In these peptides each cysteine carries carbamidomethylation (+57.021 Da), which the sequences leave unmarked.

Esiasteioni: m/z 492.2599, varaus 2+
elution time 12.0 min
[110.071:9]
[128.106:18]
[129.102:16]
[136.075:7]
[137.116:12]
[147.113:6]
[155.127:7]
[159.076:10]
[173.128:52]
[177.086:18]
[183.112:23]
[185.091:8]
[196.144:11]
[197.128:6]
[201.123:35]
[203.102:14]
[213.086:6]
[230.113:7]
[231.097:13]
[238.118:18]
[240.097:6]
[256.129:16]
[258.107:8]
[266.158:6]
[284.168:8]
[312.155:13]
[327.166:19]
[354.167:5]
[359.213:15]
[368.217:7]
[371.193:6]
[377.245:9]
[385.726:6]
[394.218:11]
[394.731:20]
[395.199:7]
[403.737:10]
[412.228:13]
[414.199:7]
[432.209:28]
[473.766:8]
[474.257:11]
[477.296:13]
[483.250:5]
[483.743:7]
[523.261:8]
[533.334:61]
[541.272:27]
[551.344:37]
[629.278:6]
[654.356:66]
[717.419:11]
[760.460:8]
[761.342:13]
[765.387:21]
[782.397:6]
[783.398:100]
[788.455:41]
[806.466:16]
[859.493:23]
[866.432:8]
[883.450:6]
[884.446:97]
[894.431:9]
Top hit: VTELEQEK(+8.01)
Conf.: firm
Not ruled out: none in contention
PTMs: a heavy SILAC label on K8
Chemical formula: C35[13C]6H70N8[15N]2O17
Intensity explained: 52%
Cleavages seen: 7 of 7
From protein: Unconventional myosin-Va (MYO5A, Q9Y4I1)
Species: Homo sapiens
Order not fixed by the main ion series: none
Peaks accounted for:
[110.071:9] = ?
[128.106:18] = ?
[129.102:16] = ?
[136.075:7] = ?
[137.116:12] = y1-H2O
[147.113:6] = ?
[155.127:7] = y1
[159.076:10] = ?
[173.128:52] = a2
[177.086:18] = ?
[183.112:23] = b2-H2O
[185.091:8] = ?
[196.144:11] = ?
[197.128:6] = ?
[201.123:35] = b2
[203.102:14] = internal-TE-CO
[213.086:6] = internal-TE-H2O
[230.113:7] = internal-EQ-CO
[231.097:13] = internal-TE
[238.118:18] = ?
[240.097:6] = internal-EQ-H2O
[256.129:16] = ?
[258.107:8] = internal-EQ
[266.158:6] = y2-H2O
[284.168:8] = y2
[312.155:13] = b3-H2O
[327.166:19] = ?
[354.167:5] = ?
[359.213:15] = ?
[368.217:7] = ?
[371.193:6] = internal-LEQ
[377.245:9] = ?
[385.726:6] = ?
[394.218:11] = y3-H2O
[394.731:20] = ?
[395.199:7] = y3-NH3
[403.737:10] = ?
[412.228:13] = y3
[414.199:7] = ?
[432.209:28] = ?
[473.766:8] = ?
[474.257:11] = ?
[477.296:13] = ?
[483.250:5] = ?
[483.743:7] = precursor-NH3^2
[523.261:8] = y4-H2O
[533.334:61] = ?
[541.272:27] = y4
[551.344:37] = ?
[629.278:6] = ?
[654.356:66] = y5
[717.419:11] = ?
[760.460:8] = ?
[761.342:13] = ?
[765.387:21] = y6-H2O
[782.397:6] = ?
[783.398:100] = y6
[788.455:41] = ?
[806.466:16] = ?
[859.493:23] = ?
[866.432:8] = y7-H2O
[883.450:6] = ?
[884.446:97] = y7
[894.431:9] = ?

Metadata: The analysed material came from Homo sapiens. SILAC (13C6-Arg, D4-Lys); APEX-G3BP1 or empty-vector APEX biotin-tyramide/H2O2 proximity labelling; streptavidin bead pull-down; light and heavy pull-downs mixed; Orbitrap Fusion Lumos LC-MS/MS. Sample conditions: strain: PC-3; material: cells; extract: streptavidin pull-down of APEX-biotinylated proteins; silac mix: light empty-vector APEX control and heavy APEX-G3BP1. Peptides were produced with trypsin as the protease. Measured on Orbitrap Fusion Lumos (HCD).